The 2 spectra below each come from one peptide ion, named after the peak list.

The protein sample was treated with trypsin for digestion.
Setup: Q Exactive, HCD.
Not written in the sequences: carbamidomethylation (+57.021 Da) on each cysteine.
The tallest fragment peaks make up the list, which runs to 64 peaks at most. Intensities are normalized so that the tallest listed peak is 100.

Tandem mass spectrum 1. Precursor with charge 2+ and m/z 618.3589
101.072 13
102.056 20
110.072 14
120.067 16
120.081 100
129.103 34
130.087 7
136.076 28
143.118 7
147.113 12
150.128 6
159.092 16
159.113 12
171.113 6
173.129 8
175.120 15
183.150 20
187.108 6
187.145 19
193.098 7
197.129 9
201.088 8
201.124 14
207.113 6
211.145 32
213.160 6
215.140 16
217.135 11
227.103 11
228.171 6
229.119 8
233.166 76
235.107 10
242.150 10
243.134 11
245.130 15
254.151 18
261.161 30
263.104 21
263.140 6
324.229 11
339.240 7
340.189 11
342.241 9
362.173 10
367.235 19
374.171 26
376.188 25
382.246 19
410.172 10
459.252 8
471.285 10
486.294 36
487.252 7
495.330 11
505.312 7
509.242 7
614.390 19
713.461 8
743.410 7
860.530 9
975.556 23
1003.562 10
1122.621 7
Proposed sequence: LTGTIKVFDGGK - 0.99
PTMs: none
Formula: C56H94N14O17
Share of listed intensity explained: 39%
Bond coverage: 8 of 11
Neutral mass: 1234.703 Da
Residues whose order the peaks leave open: G3-I5
Fragment annotation: imm(F) 120.081 | b5 486.294 | y1-H2O 129.103 | y3 261.161 | y4 376.188 | b9 975.556 | a2 187.145 | b6 614.390 | b3-H2O 254.151 | b2 215.140 | y1 147.113 | internal VFD 362.173 | y10-H2O 1003.562 | b8 860.530 | b2-H2O 197.129 | b7 713.461 | y1-NH3 130.087 | y11 1122.621 | y2-NH3 187.108

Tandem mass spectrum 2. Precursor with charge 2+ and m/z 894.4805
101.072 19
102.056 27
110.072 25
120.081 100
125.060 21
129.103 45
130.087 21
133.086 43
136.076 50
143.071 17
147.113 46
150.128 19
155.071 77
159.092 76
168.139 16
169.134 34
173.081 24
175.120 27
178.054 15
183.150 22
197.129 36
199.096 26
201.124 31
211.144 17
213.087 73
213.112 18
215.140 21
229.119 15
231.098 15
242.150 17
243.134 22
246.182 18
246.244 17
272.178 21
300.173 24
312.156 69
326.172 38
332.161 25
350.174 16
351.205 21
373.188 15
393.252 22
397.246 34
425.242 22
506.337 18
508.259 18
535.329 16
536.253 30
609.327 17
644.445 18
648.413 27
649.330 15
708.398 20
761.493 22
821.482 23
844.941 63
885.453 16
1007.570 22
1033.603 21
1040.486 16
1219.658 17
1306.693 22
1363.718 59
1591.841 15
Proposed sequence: VPDIGSGEGEVIELFVK - 0.99
PTMs: none
Formula: C81H130N18O27
Share of listed intensity explained: 41%
Bond coverage: 12 of 16
Neutral mass: 1786.946 Da
Residues whose order the peaks leave open: G7-E8, G9-V11, I12-E13
Fragment annotation: imm(F) 120.081 | b3 312.156 | y16^2+ 844.941 | y13 1363.718 | y1 147.113 | y1-H2O 129.103 | internal PDI 326.172 | b2 197.129 | a4 397.246 | a2 169.134 | imm(E) 102.056 | y12 1306.693 | b4 425.242 | y3 393.252 | y1-NH3 130.087 | y9 1033.603 | y2 246.182 | y4 506.337 | y11 1219.658 | b11 1040.486 | y15 1591.841